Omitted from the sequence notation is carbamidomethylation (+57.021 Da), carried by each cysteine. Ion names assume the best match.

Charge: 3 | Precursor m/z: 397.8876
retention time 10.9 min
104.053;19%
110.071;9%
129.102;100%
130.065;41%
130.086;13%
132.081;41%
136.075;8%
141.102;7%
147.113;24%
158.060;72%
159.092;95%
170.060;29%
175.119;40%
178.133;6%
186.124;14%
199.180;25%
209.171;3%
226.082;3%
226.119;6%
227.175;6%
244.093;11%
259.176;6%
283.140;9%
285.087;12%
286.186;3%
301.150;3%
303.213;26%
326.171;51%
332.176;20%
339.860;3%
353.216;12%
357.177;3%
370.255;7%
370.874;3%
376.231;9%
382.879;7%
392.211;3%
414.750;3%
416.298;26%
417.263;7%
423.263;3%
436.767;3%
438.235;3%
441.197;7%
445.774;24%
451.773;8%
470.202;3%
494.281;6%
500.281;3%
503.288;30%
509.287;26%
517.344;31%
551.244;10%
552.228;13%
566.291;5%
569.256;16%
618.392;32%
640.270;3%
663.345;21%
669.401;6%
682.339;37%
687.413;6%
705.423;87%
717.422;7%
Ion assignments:
175.119,y1
303.213,y2
416.298,y3
517.344,y4
259.176,y4^2+
618.392,y5
705.423,y6
353.216,y6^2+
417.263,y7^2+
445.774,y8^2+
503.288,y9^2+
286.186,y2-NH3
687.413,y6-H2O
436.767,y8-H2O^2+
494.281,y9-H2O^2+
470.202,b4-NH3
392.211,precursor-NH3^3+
301.150,internal DGK
159.092,immonium W
Call: WDGKSTTIKR
Confidence in the match: 0.99
Modified residues: none | Calculated mass: 1190.6408 Da | Mass error: +0.2 ppm | From protein: Fatty acid-binding protein, adipocyte (FABP4, P15090) | Organism: Homo sapiens | Neutral mass: 1190.641 Da | Order not fixed by the main ion series: none

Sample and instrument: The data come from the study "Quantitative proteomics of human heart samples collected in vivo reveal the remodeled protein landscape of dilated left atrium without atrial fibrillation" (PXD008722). Sample origin: Homo sapiens. The sample: material: right atrium biopsy; clinical group: mitral valve regurgitation; fraction: 7. The protein sample was treated with trypsin for digestion. Mass spectrometer Q Exactive, fragmentation HCD.